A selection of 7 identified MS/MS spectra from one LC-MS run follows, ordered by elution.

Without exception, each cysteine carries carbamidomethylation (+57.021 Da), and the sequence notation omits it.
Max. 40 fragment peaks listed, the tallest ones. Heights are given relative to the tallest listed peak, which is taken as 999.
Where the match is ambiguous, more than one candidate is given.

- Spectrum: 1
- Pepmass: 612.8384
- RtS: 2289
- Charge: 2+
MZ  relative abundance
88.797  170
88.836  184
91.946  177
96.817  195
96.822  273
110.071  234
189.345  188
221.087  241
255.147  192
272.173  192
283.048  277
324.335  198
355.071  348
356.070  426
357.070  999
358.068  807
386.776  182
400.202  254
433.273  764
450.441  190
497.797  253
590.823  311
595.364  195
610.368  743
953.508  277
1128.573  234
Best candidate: TEEVRPLQPR (0.90)
Monoisotopic mass: 1223.6622 Da
Bond coverage: 4 of 9
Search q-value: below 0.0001
Labelled peaks:
ion	m/z
y2-NH3	255.147
y2	272.173
y7²⁺	433.273
y8²⁺	497.797
y5	610.368
b8	953.508

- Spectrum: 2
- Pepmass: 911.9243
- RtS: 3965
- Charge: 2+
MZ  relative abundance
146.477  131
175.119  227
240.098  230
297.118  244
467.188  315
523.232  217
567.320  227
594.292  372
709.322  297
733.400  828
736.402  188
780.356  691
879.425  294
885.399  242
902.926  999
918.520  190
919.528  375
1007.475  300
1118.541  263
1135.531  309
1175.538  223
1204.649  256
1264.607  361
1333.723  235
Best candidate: QQGCTLQQVADASGMTK (0.90)
Monoisotopic mass: 1821.8349 Da
Bond coverage: 6 of 16
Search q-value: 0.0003
Labelled peaks:
ion	m/z
b2-NH3	240.098
b3-NH3	297.118
y6	594.292
y7	709.322
y8	780.356
y9	879.425
precursor-H2O²⁺	902.926
y10	1007.475
y11	1135.531

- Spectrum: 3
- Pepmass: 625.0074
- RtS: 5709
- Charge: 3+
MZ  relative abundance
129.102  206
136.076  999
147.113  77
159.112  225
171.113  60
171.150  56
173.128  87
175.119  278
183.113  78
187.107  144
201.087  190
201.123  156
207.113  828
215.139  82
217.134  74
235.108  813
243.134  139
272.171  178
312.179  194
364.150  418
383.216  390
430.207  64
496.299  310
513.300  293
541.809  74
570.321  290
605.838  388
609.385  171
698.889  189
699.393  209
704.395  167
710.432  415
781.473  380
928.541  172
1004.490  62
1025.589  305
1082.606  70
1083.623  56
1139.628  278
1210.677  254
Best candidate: YAELSVAGGPFATLLAHR (0.90)
Monoisotopic mass: 1871.9894 Da
Bond coverage: 15 of 17
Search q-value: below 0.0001
Labelled peaks:
ion	m/z
imm Y	136.076
int. SV-CO	159.112
int. VA	171.113
int. LS-CO	173.128
y1	175.119
int. LS-H2O	183.113
int. SV	187.107
int. AE	201.087
int. LS	201.123
a2	207.113
int. TL	215.139
b2	235.108
int. EL	243.134
y2	312.179
b3	364.150
y3	383.216
y4	496.299
y9²⁺	513.300
y10²⁺	541.809
y11²⁺	570.321
y12²⁺	605.838
y5	609.385
y14²⁺	698.889
y14²⁺ isotope	699.393
y6	710.432
y7	781.473
y8	928.541
y9	1025.589
y10	1082.606
y11	1139.628
y12	1210.677

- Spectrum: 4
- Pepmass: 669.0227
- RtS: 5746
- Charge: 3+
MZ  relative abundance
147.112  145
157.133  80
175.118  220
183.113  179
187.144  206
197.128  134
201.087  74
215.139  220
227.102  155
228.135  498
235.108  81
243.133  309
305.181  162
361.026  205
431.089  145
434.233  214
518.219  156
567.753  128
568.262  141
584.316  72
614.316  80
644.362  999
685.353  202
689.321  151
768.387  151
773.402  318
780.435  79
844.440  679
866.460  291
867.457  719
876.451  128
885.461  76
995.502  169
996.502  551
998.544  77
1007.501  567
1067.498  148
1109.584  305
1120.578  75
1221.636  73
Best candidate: VGGSLEAAVTLYAEPELSAK (0.99)
Monoisotopic mass: 2004.0415 Da
Bond coverage: 10 of 19
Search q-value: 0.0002
Labelled peaks:
ion	m/z
y1	147.112
int. TL-CO	187.144
int. TL-H2O	197.128
int. EA	201.087
int. TL	215.139
int. EP	227.102
int. YA	235.108
int. LE	243.133
y3	305.181
b7	614.316
y6	644.362
b8	685.353
y7	773.402
y8	844.440
b10-H2O	867.457
b10	885.461
b11	998.544
y9	1007.501
y10	1120.578
y11	1221.636

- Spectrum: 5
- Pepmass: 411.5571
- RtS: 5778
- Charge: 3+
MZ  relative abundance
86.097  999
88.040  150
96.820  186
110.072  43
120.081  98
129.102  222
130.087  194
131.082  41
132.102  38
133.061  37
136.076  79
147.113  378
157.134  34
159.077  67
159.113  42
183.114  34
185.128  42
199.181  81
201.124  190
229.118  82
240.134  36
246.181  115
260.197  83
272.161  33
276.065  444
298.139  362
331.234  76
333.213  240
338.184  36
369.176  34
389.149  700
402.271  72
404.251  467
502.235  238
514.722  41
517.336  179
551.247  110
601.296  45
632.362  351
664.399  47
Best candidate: DCILVDLASVK (0.99)
Monoisotopic mass: 1231.6482 Da
Bond coverage: 9 of 10
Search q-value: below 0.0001
Labelled peaks:
ion	m/z
imm L/I	86.097
a1	88.040
y1-H2O	129.102
y1-NH3	130.087
int. AS-CO	131.082
y1	147.113
int. LA-CO	157.134
int. AS	159.077
int. LA	185.128
int. DL-CO	201.124
int. DL	229.118
y2	246.181
int. LAS	272.161
b2	276.065
y3	333.213
b3	389.149
y4	404.251
b4	502.235
y5	517.336
b5	601.296
y6	632.362

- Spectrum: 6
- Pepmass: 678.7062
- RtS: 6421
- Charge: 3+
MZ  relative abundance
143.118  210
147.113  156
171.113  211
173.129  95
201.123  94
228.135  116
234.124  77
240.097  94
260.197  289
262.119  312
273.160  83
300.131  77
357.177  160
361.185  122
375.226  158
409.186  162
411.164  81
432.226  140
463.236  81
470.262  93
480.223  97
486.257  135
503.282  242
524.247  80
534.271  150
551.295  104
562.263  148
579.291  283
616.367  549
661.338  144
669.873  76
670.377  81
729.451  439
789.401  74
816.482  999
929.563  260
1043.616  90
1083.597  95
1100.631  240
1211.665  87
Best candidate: VAFNFVQQGNLSLLQDIK (0.99)
Monoisotopic mass: 2033.0946 Da
Bond coverage: 13 of 17
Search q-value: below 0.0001
Labelled peaks:
ion	m/z
a2	143.118
y1	147.113
b2	171.113
int. LS-CO	173.129
int. LS	201.123
int. VQ	228.135
int. FN-CO	234.124
y2	260.197
int. FN	262.119
int. QGN	300.131
int. LQD	357.177
int. NFV	361.185
y3	375.226
int. FNF	409.186
b4	432.226
int. LLQD	470.262
int. AFNF	480.223
y4-NH3	486.257
y4	503.282
a5	551.295
b5-NH3	562.263
b5	579.291
y5	616.367
b6-NH3	661.338
y12-H2O²⁺	669.873
y12-H2O²⁺ isotope	670.377
y6	729.451
y7	816.482
y8	929.563
y9	1043.616
y10-NH3	1083.597
y10	1100.631
y11-NH3	1211.665

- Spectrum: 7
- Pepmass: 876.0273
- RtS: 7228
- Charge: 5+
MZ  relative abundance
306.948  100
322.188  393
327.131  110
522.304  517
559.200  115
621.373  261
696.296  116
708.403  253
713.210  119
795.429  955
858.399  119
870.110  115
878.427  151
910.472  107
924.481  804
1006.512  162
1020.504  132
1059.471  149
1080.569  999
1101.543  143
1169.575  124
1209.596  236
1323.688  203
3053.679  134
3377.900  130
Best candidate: IVGSPDLKPETSESWELGLYYMGEEGWLEGVESSVTVFR (0.90)
Monoisotopic mass: 4375.0882 Da
Bond coverage: 10 of 38
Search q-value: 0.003
Labelled peaks:
ion	m/z
y2	322.188
int. YY	327.131
y4	522.304
y5	621.373
y6	708.403
y7	795.429
b16²⁺	878.427
y8	924.481
y9-NH3	1006.512
y10	1080.569
b20²⁺	1101.543
y11	1209.596

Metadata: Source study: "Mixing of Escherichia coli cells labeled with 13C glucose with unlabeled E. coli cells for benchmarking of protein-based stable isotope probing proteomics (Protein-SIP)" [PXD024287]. organism=Escherichia coli. Benchmark for protein-based stable isotope probing (Protein-SIP) algorithms. Escherichia coli was grown to near-complete labeling on M9 glucose in which 1% or 10% of the glucose was single-carbon (13C2) or fully labeled (13C1-6) 13C glucose, in triplicate cultures. Labeled cells were then mixed with unlabeled cells at fixed ratios (50% to 99% unlabeled) to test quantification of partial labeling. The proteins were cleaved with trypsin. Instrument: Q Exactive Plus, HCD.